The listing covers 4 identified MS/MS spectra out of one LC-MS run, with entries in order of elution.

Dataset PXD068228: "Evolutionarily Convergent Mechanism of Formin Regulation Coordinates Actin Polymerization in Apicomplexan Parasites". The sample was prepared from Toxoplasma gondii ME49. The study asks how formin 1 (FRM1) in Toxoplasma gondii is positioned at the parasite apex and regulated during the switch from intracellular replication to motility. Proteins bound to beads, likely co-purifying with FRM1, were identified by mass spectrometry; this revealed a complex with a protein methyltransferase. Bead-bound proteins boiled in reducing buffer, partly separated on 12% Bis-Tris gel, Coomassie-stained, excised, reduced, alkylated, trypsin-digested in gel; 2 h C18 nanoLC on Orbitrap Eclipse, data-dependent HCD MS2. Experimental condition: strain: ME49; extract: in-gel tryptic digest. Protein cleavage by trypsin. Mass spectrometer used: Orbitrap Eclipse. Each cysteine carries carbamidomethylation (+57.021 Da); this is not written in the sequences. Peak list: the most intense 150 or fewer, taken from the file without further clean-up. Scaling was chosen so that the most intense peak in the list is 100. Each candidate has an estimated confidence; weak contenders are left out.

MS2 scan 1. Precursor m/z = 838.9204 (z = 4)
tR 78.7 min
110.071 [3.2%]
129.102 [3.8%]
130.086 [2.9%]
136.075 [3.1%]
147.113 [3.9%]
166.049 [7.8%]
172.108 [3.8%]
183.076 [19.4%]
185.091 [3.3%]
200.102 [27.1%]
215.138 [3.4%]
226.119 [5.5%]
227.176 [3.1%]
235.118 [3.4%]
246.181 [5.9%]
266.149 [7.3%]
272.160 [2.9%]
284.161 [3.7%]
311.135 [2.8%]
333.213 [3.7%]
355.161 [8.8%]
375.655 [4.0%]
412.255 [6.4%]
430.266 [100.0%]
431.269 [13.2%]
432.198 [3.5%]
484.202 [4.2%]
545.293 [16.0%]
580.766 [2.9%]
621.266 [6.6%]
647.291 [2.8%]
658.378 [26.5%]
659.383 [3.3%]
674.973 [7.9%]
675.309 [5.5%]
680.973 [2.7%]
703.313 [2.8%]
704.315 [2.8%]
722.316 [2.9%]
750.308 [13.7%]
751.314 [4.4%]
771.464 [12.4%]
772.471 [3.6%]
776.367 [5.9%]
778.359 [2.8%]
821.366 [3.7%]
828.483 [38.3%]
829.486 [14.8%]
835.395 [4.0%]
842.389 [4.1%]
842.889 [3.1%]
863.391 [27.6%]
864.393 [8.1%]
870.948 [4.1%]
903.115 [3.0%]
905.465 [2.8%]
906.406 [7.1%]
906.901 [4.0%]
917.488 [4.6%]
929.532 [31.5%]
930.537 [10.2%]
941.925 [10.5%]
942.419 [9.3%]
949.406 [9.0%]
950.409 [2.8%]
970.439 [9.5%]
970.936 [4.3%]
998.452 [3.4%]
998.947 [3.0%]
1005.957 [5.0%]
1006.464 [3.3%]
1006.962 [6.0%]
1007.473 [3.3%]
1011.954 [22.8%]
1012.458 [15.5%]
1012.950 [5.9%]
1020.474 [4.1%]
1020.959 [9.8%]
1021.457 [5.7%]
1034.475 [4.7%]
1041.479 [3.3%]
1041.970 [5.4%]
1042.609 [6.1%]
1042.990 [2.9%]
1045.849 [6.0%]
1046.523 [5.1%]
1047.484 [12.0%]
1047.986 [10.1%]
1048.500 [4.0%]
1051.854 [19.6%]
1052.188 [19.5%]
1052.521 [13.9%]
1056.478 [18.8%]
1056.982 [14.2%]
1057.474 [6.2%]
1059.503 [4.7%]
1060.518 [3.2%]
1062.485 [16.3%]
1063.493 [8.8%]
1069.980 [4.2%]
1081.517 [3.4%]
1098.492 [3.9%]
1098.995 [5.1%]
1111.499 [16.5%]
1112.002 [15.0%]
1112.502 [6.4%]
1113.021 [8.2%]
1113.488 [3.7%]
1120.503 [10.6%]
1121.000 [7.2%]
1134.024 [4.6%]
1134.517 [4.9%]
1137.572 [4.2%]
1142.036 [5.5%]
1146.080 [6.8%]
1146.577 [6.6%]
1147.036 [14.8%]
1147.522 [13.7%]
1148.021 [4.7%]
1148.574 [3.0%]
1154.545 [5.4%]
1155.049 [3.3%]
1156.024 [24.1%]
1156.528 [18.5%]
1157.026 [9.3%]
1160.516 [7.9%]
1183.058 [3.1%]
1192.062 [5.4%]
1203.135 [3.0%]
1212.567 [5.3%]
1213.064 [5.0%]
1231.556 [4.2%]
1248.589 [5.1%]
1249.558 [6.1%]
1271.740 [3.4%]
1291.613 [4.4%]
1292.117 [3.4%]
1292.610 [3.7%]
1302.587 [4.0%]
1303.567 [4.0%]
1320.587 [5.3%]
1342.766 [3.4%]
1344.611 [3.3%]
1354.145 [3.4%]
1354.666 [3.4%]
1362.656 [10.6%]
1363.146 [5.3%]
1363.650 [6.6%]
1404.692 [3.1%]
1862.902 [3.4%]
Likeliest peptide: AQPQEEHELPVCTPHEQAGTALTGLLDPSVK, probability 99%
Interpreted peaks:
ion	m/z
y1+	147.113
y2+	246.181
y3+	333.213
y4+	430.266
y5+	545.293
y6+	658.378
y7+	771.464
y8+	828.483
y9+	929.532
y10+	1042.609
y14+	1342.766
y18++	917.488
y22++	1146.080
y29+++	1051.854
b2+	200.102
b8+	949.406
b9+	1062.485
b16++	941.925
b17++	1005.957
b18++	1041.479
b19++	1069.980
b20++	1120.503
b21++	1156.024
b22++	1212.567
b23+++	842.389
b24++	1291.613
b26++	1404.692
y1-H2O+	129.102
y1-NH3+	130.086
y4-H2O+	412.255
y22-NH3++	1137.572
b2-NH3+	183.076
b20-H2O++	1111.499
b21-NH3++	1147.522
a2+	172.108
int PS	185.091
int LT	215.138
int QP	226.119
int LL	227.176
int PH	235.118
int PSV-H2O	266.149
int LTG	272.160
int PSV	284.161
int PQE	355.161
int PQEE	484.202
int PQEEH	621.266
int PQEEHE	750.308
Imm-H	110.071
y4+ M+1	431.269
y6+ M+1	659.383
int PQEEHE M+1	751.314
y7+ M+1	772.471
y8+ M+1	829.486
y9+ M+1	930.537
b16++ M+1	942.419
b8+ M+1	950.409
b17++ M+1	1006.464
b17++ M+2	1006.962
y29+++ M+1	1052.188
y29+++ M+2	1052.521
b9+ M+1	1063.493
b20-H2O++ M+1	1112.002
b20-H2O++ M+2	1112.502
b20++ M+1	1121.000
y22++ M+1	1146.577
b21-NH3++ M+1	1148.021
b21++ M+1	1156.528
b21++ M+2	1157.026
b22++ M+1	1213.064
b24++ M+1	1292.117
b24++ M+2	1292.610

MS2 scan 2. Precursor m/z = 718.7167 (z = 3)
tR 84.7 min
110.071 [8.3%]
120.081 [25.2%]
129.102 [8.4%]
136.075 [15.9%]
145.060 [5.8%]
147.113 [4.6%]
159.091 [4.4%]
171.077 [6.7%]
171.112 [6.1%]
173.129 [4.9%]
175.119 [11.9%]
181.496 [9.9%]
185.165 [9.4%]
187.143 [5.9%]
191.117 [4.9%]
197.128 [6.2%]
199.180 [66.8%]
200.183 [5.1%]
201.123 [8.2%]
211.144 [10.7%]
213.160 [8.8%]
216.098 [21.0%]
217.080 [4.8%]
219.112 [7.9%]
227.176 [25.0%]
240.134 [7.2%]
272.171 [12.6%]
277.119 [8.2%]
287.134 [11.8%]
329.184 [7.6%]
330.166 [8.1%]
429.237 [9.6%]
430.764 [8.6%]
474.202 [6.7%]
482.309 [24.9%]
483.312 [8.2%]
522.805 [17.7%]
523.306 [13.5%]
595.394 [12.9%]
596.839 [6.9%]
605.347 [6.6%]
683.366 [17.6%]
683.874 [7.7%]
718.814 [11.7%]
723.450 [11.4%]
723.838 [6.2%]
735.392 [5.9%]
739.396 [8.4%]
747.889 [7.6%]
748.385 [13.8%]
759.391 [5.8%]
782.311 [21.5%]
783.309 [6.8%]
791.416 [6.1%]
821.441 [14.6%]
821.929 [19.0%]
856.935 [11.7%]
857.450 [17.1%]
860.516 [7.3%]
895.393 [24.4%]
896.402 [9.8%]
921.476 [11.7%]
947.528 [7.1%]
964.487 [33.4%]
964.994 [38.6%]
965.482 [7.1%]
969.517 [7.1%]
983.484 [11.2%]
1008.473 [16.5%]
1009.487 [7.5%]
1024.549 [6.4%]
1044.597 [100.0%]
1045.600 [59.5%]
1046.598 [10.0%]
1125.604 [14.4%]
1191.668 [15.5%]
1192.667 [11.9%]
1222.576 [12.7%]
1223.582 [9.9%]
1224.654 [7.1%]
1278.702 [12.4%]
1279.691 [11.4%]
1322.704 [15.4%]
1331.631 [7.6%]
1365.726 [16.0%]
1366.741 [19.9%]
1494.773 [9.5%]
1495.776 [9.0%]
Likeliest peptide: LLSGAAFESSFPSHQLPLPR, probability 99%
Interpreted peaks:
ion	m/z
y1+	175.119
y2+	272.171
y4+	482.309
y5+	595.394
y6+	723.450
y7+	860.516
y7++	430.764
y8+	947.528
y9+	1044.597
y9++	522.805
y10+	1191.668
y11+	1278.702
y12+	1365.726
y12++	683.366
y13+	1494.773
y13++	747.889
y15++	856.935
y18++	964.487
b2+	227.176
a2+	199.180
int SG	145.060
int LS-CO	173.129
int AF-CO	191.117
int LS	201.123
int LP	211.144
int SGA	216.098
int ES	217.080
int AF	219.112
int FE	277.119
int SGAA	287.134
int LSGA	329.184
Imm-H	110.071
Imm-F	120.081
a2+ M+1	200.183
y4+ M+1	483.312
y9++ M+1	523.306
y12++ M+1	683.874
y18++ M+1	964.994
y9+ M+1	1045.600
y9+ M+2	1046.598
y10+ M+1	1192.667
y12+ M+1	1366.741
y13+ M+1	1495.776

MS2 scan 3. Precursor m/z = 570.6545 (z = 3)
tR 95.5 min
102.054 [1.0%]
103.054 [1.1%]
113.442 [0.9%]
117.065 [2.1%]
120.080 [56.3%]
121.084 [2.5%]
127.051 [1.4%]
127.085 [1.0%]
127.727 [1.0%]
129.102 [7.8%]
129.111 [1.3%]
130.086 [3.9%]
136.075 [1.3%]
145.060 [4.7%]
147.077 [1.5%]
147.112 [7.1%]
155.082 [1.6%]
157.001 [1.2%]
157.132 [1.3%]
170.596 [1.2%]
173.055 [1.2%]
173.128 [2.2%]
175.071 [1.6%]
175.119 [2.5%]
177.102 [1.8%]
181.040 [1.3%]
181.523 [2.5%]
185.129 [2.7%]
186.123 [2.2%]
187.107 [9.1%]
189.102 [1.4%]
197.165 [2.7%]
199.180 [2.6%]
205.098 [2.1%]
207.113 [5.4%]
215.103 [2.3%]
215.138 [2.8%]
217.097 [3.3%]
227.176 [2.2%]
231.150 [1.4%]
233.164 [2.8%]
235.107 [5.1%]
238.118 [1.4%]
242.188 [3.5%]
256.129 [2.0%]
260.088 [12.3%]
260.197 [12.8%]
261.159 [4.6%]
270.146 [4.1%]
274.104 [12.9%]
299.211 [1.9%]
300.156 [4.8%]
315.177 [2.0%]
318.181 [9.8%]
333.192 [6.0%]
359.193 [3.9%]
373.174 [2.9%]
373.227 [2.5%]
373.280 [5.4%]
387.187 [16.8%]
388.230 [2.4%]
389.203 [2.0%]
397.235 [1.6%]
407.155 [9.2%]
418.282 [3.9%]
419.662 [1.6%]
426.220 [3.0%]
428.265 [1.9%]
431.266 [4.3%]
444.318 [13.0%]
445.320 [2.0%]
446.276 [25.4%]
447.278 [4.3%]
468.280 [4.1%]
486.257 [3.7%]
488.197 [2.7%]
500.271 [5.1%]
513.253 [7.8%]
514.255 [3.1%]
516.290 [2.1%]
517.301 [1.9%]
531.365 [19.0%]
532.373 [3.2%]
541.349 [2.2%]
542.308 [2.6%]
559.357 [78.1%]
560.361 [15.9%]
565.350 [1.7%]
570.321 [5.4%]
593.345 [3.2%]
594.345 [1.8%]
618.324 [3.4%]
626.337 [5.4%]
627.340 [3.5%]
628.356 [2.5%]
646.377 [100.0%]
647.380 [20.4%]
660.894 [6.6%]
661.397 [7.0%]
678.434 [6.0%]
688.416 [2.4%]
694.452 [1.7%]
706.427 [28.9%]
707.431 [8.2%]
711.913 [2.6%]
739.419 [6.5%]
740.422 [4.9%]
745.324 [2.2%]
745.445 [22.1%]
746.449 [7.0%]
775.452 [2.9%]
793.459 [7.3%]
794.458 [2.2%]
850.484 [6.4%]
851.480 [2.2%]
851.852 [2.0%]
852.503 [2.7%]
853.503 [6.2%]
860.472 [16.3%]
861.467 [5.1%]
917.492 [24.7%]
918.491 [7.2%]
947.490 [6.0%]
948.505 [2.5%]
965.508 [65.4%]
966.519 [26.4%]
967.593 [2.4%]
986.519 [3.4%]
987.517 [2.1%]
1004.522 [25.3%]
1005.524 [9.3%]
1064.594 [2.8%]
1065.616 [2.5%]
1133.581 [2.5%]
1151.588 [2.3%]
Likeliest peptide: KGFLIFSGDVSDALLK, probability 99%
Interpreted peaks:
ion	m/z
y1+	147.112
y2+	260.197
y3+	373.280
y4+	444.318
y6+	646.377
y7+	745.445
y7++	373.227
y8+	860.472
y9+	917.492
y10+	1004.522
b2+	186.123
b3+	333.192
b4+	446.276
b5+	559.357
b6+	706.427
b7+	793.459
b7++	397.235
b8+	850.484
b9+	965.508
y1-H2O+	129.102
y1-NH3+	130.086
y2-H2O+	242.188
y10-H2O+	986.519
b3-H2O+	315.177
b4-H2O+	428.265
b5-H2O+	541.349
b6-H2O+	688.416
b7-H2O+	775.452
b7-H2O++	388.230
b9-H2O+	947.490
a4+	418.282
a5+	531.365
a6+	678.434
int SG-CO	117.065
int SG-H2O	127.051
int SG	145.060
int AL-CO	157.132
int GD	173.055
int GF-CO	177.102
int AL	185.129
int VS	187.107
int LI-CO	199.180
int GF	205.098
int FS-CO	207.113
int DV	215.103
int FS-H2O	217.097
int LI	227.176
int FL-CO	233.164
int FS	235.107
int SGD	260.088
int FL	261.159
int SDA	274.104
int DAL	300.156
int GFL	318.181
int VSDA	373.174
int SDAL	387.187
int FSGD	407.155
int GFLI	431.266
Imm-F	120.080
Imm-F M+1	121.084
y4+ M+1	445.320
b4+ M+1	447.278
a5+ M+1	532.373
b5+ M+1	560.361
y6+ M+1	647.380
b6+ M+1	707.431
y7+ M+1	746.449
b7+ M+1	794.458
b8+ M+1	851.480
y9+ M+1	918.491
b9+ M+1	966.519
y10-H2O+ M+1	987.517
y10+ M+1	1005.524

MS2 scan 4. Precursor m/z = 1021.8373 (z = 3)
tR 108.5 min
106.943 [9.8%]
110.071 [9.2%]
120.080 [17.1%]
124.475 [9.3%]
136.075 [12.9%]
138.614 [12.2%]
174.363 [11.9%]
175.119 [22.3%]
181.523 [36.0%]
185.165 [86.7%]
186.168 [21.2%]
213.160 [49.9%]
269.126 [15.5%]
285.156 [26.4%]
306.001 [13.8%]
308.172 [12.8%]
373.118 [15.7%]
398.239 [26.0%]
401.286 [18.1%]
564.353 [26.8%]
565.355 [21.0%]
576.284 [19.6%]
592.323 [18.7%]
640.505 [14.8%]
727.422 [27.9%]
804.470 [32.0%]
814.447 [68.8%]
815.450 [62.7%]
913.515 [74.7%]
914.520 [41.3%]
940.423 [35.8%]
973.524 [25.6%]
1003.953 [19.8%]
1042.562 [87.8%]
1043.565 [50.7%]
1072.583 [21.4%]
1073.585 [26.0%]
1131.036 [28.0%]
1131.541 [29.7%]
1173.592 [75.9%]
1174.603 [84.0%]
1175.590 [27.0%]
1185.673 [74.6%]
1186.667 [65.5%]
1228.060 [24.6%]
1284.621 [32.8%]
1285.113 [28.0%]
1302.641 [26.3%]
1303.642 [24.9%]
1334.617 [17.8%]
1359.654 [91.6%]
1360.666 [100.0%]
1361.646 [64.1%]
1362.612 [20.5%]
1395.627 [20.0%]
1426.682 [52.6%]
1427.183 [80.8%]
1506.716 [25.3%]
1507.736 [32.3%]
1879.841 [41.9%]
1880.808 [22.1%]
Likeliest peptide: LVGQVLGHPGNLPDCFGEMEVSYYLLR, probability 99%
Interpreted peaks:
ion	m/z
y1+	175.119
y3+	401.286
y4+	564.353
y5+	727.422
y6+	814.447
y7+	913.515
y8+	1042.562
y9+	1173.592
y10+	1302.641
y11+	1359.654
y12+	1506.716
b2+	213.160
b4+	398.239
b8+	804.470
b11+	1072.583
b12+	1185.673
y10-H2O+	1284.621
a2+	185.165
int PGN	269.126
int VGQ	285.156
int LGH	308.172
int PDC	373.118
Imm-H	110.071
Imm-F	120.080
Imm-Y	136.075
a2+ M+1	186.168
y6+ M+1	815.450
y7+ M+1	914.520
y8+ M+1	1043.565
b11+ M+1	1073.585
y9+ M+1	1174.603
b12+ M+1	1186.667
y10+ M+1	1303.642
y11+ M+1	1360.666